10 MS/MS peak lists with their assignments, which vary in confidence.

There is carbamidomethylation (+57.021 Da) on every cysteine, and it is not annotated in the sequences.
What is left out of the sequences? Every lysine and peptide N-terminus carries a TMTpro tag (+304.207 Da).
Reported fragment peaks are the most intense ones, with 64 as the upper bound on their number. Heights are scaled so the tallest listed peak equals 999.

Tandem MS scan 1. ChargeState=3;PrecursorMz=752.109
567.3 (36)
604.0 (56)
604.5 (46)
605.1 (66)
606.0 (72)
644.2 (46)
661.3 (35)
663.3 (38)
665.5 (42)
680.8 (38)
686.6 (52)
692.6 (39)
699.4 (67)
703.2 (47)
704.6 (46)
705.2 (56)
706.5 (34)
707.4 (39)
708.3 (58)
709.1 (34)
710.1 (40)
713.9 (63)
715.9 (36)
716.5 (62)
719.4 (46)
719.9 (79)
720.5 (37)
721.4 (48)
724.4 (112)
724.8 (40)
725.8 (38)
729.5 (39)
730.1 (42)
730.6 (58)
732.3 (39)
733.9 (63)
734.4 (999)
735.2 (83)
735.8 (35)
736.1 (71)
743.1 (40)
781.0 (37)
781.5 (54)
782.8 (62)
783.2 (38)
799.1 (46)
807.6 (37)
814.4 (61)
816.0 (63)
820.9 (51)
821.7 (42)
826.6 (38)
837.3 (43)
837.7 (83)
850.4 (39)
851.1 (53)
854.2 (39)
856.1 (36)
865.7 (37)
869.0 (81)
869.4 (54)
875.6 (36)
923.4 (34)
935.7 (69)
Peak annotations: -
Likeliest peptide: unassigned
Precursor neutral mass: 2253.305 Da

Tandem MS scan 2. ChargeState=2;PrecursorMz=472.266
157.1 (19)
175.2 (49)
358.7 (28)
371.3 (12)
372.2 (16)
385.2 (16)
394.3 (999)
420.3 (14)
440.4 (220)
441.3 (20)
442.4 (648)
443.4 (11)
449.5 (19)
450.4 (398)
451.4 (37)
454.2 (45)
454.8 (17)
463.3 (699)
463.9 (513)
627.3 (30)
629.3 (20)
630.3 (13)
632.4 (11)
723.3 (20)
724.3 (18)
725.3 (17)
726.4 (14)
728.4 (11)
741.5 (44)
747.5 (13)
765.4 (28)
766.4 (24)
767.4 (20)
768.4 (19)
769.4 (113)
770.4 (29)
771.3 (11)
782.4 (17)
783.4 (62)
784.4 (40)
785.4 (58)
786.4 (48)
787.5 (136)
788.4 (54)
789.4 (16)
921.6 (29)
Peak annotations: -
Likeliest peptide: no reliable match
Precursor neutral mass: 942.517 Da

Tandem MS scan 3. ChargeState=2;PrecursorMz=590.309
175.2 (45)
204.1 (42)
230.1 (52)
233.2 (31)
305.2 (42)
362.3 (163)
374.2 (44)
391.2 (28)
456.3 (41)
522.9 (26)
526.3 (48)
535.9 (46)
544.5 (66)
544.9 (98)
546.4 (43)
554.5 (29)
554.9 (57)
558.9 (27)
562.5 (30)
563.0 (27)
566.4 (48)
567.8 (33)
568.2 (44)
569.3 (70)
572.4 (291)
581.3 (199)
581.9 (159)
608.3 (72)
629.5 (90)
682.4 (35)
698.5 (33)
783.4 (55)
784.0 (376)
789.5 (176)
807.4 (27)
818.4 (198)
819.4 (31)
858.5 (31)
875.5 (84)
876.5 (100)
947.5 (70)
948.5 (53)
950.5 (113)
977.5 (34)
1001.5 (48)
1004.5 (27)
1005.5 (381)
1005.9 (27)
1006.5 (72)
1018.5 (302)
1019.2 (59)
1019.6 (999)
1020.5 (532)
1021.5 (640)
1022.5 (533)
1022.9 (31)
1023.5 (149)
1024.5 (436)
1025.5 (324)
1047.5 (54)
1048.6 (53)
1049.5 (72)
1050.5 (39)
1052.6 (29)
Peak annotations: 175.2 -> y1, 362.3 -> b1, 374.2 -> y3-NH3, 391.2 -> y3, 544.5 -> a3, 554.5 -> b3-H2O, 572.4 -> b3, 581.3 -> precursor-H2O++, 608.3 -> y5, 629.5 -> b4, 789.5 -> b5, 818.4 -> y7, 819.4 -> y7 iso1, 858.5 -> b6-H2O, 876.5 -> b6, 977.5 -> a7, 1005.5 -> b7
Likeliest peptide: GPLGCSER
Conf.: 0.75
Precursor neutral mass: 1178.603 Da

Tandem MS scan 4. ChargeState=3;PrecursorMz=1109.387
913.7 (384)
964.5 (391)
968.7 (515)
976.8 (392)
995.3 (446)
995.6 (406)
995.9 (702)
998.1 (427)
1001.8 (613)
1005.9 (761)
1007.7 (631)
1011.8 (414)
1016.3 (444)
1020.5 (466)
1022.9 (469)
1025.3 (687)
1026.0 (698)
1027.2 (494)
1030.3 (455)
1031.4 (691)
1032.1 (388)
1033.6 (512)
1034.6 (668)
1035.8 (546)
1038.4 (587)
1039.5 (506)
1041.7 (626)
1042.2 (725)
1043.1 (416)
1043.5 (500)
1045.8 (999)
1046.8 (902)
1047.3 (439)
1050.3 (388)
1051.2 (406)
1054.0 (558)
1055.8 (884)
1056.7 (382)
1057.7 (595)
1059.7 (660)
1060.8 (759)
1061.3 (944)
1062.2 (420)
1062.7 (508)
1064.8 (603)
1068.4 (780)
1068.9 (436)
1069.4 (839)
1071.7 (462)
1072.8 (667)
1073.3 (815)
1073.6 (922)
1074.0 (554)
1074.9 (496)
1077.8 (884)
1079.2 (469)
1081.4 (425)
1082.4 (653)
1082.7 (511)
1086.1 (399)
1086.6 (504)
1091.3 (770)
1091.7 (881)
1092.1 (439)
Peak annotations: -
Likeliest peptide: unassigned
Precursor neutral mass: 3325.139 Da

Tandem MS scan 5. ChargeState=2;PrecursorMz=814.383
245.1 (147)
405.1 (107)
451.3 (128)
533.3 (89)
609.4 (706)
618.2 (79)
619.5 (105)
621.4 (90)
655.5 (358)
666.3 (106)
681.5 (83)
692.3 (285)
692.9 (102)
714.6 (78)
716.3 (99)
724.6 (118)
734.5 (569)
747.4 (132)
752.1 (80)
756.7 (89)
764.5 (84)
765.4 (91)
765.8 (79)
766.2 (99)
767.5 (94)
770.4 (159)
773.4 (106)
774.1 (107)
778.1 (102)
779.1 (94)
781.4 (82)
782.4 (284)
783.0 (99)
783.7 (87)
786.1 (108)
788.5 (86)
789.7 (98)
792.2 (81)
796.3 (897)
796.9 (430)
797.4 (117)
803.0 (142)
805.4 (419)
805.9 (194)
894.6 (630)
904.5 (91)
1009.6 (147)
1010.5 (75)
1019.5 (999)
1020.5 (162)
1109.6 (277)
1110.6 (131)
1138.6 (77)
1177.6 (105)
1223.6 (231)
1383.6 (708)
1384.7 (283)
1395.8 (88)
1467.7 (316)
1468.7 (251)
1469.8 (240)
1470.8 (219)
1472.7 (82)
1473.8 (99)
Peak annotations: -
Likeliest peptide: no peptide assigned
Precursor neutral mass: 1626.751 Da

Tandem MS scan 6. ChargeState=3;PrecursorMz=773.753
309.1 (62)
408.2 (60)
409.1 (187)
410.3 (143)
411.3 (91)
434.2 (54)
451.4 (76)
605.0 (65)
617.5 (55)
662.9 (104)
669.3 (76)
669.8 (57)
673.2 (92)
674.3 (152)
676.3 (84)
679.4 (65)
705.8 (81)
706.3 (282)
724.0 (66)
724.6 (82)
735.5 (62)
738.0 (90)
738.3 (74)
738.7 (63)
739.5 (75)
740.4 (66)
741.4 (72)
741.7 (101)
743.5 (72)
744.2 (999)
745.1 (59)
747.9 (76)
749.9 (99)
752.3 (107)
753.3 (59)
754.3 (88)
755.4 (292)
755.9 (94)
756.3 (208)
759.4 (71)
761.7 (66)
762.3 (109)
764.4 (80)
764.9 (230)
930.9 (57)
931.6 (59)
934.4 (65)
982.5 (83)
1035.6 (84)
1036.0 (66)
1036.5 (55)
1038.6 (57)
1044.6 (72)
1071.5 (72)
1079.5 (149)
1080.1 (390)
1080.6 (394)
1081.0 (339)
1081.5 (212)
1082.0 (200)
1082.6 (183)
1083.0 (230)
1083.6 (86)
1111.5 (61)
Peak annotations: 434.2 -> b1, 605.0 -> b5++, 662.9 -> b9+++, 744.2 -> b11+++, 982.5 -> y6, 1079.5 -> b4, 1111.5 -> y7
Likeliest peptide: EVKNEESEKEDA
Conf.: 0.35
Precursor neutral mass: 2318.237 Da

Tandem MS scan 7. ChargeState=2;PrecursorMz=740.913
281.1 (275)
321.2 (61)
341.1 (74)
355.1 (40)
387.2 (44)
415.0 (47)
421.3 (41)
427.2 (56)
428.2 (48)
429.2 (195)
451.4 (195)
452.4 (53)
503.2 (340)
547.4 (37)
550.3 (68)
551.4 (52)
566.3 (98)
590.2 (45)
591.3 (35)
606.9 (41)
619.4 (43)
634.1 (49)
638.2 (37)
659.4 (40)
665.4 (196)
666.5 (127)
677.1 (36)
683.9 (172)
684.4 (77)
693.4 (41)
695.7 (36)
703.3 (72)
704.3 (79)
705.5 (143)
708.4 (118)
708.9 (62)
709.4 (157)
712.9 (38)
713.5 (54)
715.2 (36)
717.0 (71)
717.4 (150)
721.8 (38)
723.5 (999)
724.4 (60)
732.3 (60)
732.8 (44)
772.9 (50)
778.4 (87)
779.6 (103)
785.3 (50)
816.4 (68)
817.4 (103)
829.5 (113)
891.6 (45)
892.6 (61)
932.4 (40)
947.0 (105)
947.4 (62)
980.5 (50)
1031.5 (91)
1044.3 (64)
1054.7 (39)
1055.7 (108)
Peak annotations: -
Likeliest peptide: no reliable match
Precursor neutral mass: 1479.811 Da

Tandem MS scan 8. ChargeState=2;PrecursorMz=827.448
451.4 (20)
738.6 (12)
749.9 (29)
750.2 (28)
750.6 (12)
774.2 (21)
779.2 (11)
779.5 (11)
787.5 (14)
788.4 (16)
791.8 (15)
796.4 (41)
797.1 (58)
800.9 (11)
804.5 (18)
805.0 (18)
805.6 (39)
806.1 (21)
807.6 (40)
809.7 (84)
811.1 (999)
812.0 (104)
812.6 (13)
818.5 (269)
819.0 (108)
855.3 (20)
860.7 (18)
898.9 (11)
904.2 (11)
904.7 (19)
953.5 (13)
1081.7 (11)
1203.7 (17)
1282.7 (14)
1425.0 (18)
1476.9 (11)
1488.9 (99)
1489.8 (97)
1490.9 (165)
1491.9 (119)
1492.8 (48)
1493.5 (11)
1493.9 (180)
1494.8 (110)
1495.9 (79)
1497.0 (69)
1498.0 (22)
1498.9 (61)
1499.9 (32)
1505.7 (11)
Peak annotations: -
Likeliest peptide: not identified
Precursor neutral mass: 1652.881 Da

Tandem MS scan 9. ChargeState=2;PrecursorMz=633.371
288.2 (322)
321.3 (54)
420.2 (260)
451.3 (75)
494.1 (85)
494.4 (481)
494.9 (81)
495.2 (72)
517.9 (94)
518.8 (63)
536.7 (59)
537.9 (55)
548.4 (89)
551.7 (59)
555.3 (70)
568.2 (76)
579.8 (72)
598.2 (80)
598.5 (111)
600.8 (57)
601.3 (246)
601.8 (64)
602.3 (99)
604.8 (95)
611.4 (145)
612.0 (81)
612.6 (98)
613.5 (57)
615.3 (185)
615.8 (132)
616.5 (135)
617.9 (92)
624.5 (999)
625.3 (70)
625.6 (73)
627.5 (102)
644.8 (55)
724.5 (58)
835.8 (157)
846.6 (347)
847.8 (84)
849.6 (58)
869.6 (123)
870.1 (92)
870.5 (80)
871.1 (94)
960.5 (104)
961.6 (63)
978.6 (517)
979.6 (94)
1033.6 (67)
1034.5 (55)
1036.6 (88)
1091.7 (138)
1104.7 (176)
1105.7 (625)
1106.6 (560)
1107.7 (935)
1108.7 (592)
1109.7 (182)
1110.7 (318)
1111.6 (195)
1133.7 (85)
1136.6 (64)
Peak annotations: 288.2 -> y2, 548.4 -> b3, 624.5 -> precursor-H2O++, 849.6 -> b6, 960.5 -> b7-H2O, 961.6 -> b7-H2O iso1, 978.6 -> b7, 979.6 -> b7 iso1, 1091.7 -> b8
Likeliest peptide: GSVTLSEIR
Conf.: 0.30
Precursor neutral mass: 1264.727 Da

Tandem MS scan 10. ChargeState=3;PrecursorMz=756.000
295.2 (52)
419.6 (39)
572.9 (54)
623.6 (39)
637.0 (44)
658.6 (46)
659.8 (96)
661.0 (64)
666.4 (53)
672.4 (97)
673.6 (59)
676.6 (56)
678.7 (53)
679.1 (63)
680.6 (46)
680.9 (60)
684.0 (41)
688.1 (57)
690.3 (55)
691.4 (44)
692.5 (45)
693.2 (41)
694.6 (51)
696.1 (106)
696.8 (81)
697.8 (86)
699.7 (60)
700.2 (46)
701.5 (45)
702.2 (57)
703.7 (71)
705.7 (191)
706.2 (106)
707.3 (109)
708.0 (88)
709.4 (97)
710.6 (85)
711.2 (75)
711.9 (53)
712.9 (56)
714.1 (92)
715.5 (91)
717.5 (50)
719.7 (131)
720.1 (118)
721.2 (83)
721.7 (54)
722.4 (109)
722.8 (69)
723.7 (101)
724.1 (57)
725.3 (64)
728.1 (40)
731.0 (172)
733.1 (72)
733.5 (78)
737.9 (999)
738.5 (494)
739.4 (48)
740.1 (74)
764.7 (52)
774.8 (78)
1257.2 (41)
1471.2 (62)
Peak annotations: -
Likeliest peptide: none found
Precursor neutral mass: 2264.978 Da

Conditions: The sample material stems from Homo sapiens. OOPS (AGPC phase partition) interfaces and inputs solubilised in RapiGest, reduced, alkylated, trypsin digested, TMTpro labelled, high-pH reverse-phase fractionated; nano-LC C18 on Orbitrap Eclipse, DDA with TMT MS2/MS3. The sample: material: cultured cells; extract: OOPS interface (RNA-bound proteins); mixed conditions: mesothelioma patient-derived cell lines 7T, 8T, 13T and healthy primary control cells. Cleaved with trypsin. The fragmentation method was CID. Low-resolution MS/MS; allow 0.5 m/z on fragment masses.